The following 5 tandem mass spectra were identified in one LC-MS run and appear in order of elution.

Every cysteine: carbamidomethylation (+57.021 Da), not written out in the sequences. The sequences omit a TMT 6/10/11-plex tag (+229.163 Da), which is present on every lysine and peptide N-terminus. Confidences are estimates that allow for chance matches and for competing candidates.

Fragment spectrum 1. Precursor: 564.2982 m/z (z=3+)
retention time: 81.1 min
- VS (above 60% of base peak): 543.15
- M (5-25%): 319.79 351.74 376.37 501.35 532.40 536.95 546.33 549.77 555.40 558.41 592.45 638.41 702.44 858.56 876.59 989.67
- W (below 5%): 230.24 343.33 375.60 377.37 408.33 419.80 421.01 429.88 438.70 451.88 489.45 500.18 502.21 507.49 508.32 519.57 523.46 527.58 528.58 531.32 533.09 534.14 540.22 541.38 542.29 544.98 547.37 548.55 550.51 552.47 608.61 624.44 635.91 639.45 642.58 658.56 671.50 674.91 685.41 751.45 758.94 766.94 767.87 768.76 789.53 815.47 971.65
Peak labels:
508.32	y(4)
702.44	y(6) +HG
351.74	y(6)^2
408.33	y(7)^2 +L
451.88	y(8)^2 +S
674.91	y(12)^2
343.33	b(1) +L
555.40	b(3) +PD
642.58	b(4) +S
789.53	b(5) +F
876.59	b(6) +S
989.67	b(7) +L
592.45	b(9)^2 +HG
635.91	b(10)^2 +S
758.94	b(12)^2 +VM(+15.99)
858.56	b(6)-H2O
429.88	b(6)-H2O^2
971.65	b(7)-H2O
Call: LPDSFSLHGSVM(+15.99)R, firm

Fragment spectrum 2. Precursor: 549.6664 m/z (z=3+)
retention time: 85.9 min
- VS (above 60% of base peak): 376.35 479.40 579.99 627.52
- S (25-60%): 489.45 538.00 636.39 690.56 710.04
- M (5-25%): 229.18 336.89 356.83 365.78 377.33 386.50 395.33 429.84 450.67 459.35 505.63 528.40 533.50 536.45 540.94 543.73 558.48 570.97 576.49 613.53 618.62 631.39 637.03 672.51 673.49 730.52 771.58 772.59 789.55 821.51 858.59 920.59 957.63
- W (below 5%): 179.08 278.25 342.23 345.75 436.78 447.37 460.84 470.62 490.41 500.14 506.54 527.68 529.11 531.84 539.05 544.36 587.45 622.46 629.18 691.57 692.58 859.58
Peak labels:
376.35	y(1) +K
489.45	y(2) +I
576.49	y(3) +S
690.56	y(4) +N
789.55	y(5) +V
395.33	y(5)^2
459.35	y(6)^2 +Q
544.36	b(4)
631.39	b(5) +S
730.52	b(6) +V
365.78	b(6)^2
858.59	b(7) +Q
429.84	b(7)^2
957.63	b(8) +V
479.40	b(8)^2
536.45	b(9)^2 +N
579.99	b(10)^2 +S
636.39	b(11)^2 +I
558.48	y(3)-H2O
673.49	y(4)-NH3
771.58	y(5)-H2O
772.59	y(5)-NH3
356.83	b(6)-H2O^2
570.97	b(10)-H2O^2
627.52	b(11)-H2O^2
377.33	y(1) 13C
490.41	y(2) 13C
691.57	y(4) 13C
859.58	b(7) 13C
Call: GGSISVQVNSIK, firm

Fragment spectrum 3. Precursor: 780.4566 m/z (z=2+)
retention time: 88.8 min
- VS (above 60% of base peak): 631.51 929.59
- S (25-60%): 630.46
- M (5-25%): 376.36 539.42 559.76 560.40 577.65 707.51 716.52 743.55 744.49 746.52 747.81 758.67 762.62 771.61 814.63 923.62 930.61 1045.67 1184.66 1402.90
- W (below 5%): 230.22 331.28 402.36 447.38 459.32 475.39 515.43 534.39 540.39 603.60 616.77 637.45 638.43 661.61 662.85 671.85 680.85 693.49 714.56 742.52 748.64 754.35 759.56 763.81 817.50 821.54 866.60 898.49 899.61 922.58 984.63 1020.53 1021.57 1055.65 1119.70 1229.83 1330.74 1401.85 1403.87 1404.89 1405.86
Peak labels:
376.36	y(1) +K
447.38	y(2) +A
534.39	y(3) +S
631.51	y(4) +P
746.52	y(5) +D
817.50	y(6) +A
930.61	y(7) +L
1045.67	y(8) +D
1229.83	y(10) +AL
331.28	b(1) +T
402.36	b(2) +A
515.43	b(3) +L
630.46	b(4) +D
743.55	b(5) +L
814.63	b(6) +A
929.59	b(7) +D
1184.66	b(10) +PSA
771.61	parent-H2O^2
744.49	b(5) 13C
Call: TALDLADPSAK, firm

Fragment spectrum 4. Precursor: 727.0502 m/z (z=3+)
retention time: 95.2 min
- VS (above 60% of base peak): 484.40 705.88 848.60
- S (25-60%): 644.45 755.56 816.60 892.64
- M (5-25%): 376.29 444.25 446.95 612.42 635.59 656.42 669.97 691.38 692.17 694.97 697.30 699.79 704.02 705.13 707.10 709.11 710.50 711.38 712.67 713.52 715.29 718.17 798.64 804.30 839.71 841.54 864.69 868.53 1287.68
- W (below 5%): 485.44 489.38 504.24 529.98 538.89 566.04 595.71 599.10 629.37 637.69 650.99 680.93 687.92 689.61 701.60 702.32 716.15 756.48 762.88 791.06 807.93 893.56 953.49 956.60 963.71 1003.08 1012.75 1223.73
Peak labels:
484.40	y(4)
841.54	y(7) +QND
956.60	y(8) +D
1287.68	y(11) +PSM(+15.99)
644.45	y(11)^2
712.67	y(12)^2 +H
868.53	y(15)^2 +LVV
444.25	b(2) +VD
656.42	b(4) +LV
755.56	b(5) +V
892.64	b(6) +H
446.95	b(6)^2
538.89	b(8)^2 +PS
1223.73	b(9) +M(+15.99)
612.42	b(9)^2
669.97	b(10)^2 +D
791.06	b(12)^2 +QN
848.60	b(13)^2 +D
953.49	b(15)^2 +PL
1003.08	b(16)^2 +V
839.71	b(13)-H2O^2
485.44	y(4) 13C
756.48	b(5) 13C
893.56	b(6) 13C
Call: VDLVVHPSM(+15.99)DQNDPLVR, firm

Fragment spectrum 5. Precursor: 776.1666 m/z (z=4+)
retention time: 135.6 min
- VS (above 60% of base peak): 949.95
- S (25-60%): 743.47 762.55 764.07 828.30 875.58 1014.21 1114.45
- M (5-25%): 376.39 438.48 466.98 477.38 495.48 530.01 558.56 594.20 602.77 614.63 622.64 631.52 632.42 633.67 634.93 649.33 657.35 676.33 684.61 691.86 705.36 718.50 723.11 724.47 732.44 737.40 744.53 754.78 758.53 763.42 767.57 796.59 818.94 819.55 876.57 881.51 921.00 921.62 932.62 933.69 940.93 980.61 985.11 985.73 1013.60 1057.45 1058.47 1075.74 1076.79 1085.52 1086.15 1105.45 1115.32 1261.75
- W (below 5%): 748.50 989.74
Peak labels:
376.39	y(1) +K
796.59	y(5)
684.61	y(10)^2
828.30	y(13)^2 +EGT
921.00	y(14)^2 +W
614.63	y(14)^3
949.95	y(15)^2 +G
633.67	y(15)^3
985.11	y(16)^2 +A
1013.60	y(17)^2 +G
676.33	y(17)^3
1057.45	y(18)^2 +S
705.36	y(18)^3
1114.45	y(20)^2 +GG
743.47	y(20)^3
649.33	b(5)
762.55	b(6) +L
875.58	b(7) +I
932.62	b(8) +G
989.74	b(9) +G
1261.75	b(13)
631.52	b(13)^2 or b(5)-H2O
724.47	b(14)^2 or y(19)^3
1085.52	b(21)^2 or y(19)^2
763.42	b(6) 13C
876.57	b(7) 13C
Call: ASSSSLIGGSGAGWEGTALLHHGSYIK, firm

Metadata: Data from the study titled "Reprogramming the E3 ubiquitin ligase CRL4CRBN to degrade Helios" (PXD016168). The sample under study is from Homo sapiens. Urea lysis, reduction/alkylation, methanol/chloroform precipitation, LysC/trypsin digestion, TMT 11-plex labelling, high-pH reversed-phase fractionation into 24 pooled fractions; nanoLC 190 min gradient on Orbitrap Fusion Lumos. Sample details: run type: fraction series; strain: Jurkat; material: cells; health: T-cell acute lymphoblastic leukemia cell line; time: 4 hours; tmt channels: vehicle (DMSO) x3, ALV1 1 µM, ALV2 1 µM; fraction: 18. Peptides were generated by digestion with trypsin. Which instrument and fragmentation? Orbitrap Fusion Lumos and CID. Expect fragment mass errors of up to 0.5 m/z.